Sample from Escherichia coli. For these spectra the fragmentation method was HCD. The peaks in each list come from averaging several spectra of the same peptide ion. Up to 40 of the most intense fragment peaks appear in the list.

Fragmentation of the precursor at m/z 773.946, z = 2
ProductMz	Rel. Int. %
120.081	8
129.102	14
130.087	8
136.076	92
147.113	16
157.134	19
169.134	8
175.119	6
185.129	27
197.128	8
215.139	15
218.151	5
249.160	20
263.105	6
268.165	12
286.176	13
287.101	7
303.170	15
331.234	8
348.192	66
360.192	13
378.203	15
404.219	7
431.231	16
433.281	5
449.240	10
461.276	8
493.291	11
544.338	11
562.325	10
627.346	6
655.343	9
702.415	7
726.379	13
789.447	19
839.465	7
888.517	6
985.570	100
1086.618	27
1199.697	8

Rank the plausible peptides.
ALYLTPVSSAGGVAIK
Assignment confidence: firm, 99%

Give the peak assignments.
129.10 = y1-H2O | 130.09 = y1-NH3 | 136.08 = imm(Y) | 147.11 = y1 | 157.13 = a2 | 169.13 = int. PV-CO | 185.13 = b2 | 197.13 = int. PV | 215.14 = int. LT | 331.23 = y3 | 348.19 = b3 | 360.19 = int. YLT-H2O | 378.20 = int. YLT | 433.28 = a4 | 461.28 = b4 | 493.29 = y11^2 | 562.33 = b5 | 702.42 = y8 | 789.45 = y9 | 888.52 = y10 | 985.57 = y11 | 1086.62 = y12 | 1199.70 = y13

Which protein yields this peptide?
Type 1 fimbrin D-mannose specific adhesin (fimH, P08191), residues 127 to 142.

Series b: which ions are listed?
b2, b3, b4 and b5.